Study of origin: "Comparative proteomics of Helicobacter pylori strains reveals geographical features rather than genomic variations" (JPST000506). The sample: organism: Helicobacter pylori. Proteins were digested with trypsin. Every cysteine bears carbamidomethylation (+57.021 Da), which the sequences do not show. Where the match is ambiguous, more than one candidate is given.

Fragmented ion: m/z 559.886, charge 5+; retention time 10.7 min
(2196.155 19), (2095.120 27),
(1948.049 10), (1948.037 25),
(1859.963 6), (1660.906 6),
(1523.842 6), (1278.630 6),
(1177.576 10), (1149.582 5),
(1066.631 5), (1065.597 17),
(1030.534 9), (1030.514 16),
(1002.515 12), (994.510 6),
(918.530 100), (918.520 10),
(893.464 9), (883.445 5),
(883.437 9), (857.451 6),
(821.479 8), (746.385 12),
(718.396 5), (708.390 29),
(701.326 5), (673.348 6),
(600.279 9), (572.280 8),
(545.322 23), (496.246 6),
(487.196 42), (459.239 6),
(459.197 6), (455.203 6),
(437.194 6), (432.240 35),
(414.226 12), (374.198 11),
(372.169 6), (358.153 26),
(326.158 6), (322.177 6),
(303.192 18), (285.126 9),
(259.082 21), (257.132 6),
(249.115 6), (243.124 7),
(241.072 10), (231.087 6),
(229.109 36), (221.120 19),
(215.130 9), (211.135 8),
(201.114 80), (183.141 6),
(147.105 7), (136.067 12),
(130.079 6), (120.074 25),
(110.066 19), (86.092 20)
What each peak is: {"y4": 432.240, "b4": 487.196, "y5": 545.322, "b5": 600.279, "b6": 701.326, "y6": 708.390, "y12-NH3^2": 718.396, "y7": 821.479, "y8": 918.530, "y9": 1065.597, "y13": 1523.842, "y14": 1660.906, "y17": 1948.049, "y18": 2095.120, "y19": 2196.155}
Best hit: N(+0.98)LEEITFSSLHALHHFPLYIEGVK
Reliability: good, 95%
Formula: C131H195N31O37
Calculated mass: 2794.4330 Da
Intensity explained: 36%
Backbone bonds with an ion: 12 of 23
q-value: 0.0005
Protein: Large ribosomal subunit protein uL15 (rplO, A0A0M8NWS3)
Protein positions: 86-109
Order taken from the database: N1-E4, S8-L10, A12-H15, E21-K24